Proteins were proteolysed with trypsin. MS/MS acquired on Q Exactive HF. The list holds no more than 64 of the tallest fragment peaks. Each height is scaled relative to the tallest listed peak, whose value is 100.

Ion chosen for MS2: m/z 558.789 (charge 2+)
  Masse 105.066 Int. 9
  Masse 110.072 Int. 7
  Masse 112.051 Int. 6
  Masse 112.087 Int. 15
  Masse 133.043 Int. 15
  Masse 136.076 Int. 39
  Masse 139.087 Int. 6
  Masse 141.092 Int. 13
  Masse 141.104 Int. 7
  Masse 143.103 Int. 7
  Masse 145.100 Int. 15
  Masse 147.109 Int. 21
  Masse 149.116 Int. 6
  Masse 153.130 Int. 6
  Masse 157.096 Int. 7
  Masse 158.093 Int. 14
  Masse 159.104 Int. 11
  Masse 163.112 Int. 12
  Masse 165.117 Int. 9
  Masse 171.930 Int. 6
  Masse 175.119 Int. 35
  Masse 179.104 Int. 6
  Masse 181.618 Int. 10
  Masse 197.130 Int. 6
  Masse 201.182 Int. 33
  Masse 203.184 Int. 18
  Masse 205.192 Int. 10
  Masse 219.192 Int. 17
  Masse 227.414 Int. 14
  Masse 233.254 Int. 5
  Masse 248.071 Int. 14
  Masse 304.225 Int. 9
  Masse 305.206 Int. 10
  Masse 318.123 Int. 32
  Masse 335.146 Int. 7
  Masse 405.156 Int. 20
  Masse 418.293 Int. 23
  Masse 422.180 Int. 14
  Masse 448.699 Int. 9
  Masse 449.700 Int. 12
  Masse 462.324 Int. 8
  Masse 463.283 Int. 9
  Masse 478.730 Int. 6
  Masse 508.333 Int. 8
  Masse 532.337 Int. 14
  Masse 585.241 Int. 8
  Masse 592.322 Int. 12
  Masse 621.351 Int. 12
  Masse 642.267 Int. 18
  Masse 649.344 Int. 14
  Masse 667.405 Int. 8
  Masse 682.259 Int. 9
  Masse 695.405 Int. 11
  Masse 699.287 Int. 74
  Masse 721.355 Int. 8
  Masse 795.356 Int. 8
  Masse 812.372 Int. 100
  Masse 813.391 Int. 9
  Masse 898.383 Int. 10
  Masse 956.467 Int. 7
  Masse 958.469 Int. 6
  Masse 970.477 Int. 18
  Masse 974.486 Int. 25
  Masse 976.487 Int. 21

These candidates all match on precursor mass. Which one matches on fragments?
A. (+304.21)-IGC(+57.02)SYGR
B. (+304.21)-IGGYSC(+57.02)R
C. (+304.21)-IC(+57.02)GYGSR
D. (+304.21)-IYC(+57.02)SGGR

The answer is B. Matching b and y ions: 4 for A, 9 for B, 3 for C and 3 for D.

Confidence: 0.99
Assigned peaks: 112.087 [immonium R-NH3], 133.043 [immonium C(cam)], 136.076 [immonium Y], 158.093 [y1-NH3], 175.119 [y1], 318.123 [y2-NH3], 335.146 [y2], 405.156 [y3-NH3], 418.293 [b1], 422.180 [y3], 532.337 [b3], 585.241 [y4], 642.267 [y5], 667.405 [a4], 682.259 [y6-NH3], 695.405 [b4], 699.287 [y6]